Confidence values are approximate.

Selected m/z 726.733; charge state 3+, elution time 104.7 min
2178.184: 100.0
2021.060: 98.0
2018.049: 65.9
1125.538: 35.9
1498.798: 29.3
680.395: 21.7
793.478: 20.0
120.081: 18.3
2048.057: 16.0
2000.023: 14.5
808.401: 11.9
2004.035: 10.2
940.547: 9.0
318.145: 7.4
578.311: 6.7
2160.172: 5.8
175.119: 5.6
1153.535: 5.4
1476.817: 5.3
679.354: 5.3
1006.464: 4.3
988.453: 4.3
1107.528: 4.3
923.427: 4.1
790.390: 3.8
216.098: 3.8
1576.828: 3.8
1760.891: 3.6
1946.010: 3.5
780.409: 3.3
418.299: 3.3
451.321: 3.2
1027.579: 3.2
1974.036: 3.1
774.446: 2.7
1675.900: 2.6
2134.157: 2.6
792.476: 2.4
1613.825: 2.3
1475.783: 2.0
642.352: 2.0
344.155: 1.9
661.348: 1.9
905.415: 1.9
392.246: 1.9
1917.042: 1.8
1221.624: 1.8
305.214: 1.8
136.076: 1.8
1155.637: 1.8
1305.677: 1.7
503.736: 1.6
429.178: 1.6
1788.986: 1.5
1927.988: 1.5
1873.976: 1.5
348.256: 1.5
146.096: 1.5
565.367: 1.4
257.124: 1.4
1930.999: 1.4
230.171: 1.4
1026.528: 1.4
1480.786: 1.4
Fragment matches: none
Sequence: unknown
Neutral mass: 2177.177 Da

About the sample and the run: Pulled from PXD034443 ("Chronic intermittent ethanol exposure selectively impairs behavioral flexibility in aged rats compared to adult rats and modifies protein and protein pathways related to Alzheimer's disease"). Sample: Rattus norvegicus. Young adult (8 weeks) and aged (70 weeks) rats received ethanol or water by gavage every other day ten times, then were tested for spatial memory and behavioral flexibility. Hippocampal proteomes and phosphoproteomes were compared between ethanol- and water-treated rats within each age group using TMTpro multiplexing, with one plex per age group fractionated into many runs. The sample: material: hippocampus; time: aged (70 weeks old at start); tmt mix: ethanol gavage and water gavage rats; fraction: 4. enzyme=trypsin. Instrument used: Q Exactive HF.